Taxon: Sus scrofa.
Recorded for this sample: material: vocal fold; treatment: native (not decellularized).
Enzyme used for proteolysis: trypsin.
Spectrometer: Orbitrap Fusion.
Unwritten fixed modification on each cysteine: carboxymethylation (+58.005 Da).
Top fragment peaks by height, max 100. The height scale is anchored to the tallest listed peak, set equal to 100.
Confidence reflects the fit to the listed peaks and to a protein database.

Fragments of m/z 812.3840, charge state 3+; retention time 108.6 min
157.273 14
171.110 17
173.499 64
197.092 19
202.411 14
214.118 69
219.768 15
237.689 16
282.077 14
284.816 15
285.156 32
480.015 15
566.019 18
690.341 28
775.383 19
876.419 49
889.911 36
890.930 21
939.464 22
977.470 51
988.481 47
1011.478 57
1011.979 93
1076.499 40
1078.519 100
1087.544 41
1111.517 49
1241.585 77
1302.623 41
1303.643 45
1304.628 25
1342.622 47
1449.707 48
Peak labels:
- y_8, 988.481
- y_9, 1087.544
- y_11, 1302.623
- y_12, 1449.707
- y_15(2+), 889.911
- y_16(2+), 939.464
- y_18(2+), 1011.478
- y_20(2+), 1111.517
- b_2, 214.118
- b_3, 285.156
- b_2-NH3, 197.092
- y_18(2+) isotope, 1011.979
Plausible peptides:
1. VNAEGSVDDVFSQVCTHLDTLK [fairly confident, 90%]
Elemental formula: C103H163N27O39S
Theoretical neutral mass: 2434.1322 Da
Mass error: -0.8 ppm
Explained intensity: 44%
Cleavages seen: 9 of 21
Neutral mass: 2434.130 Da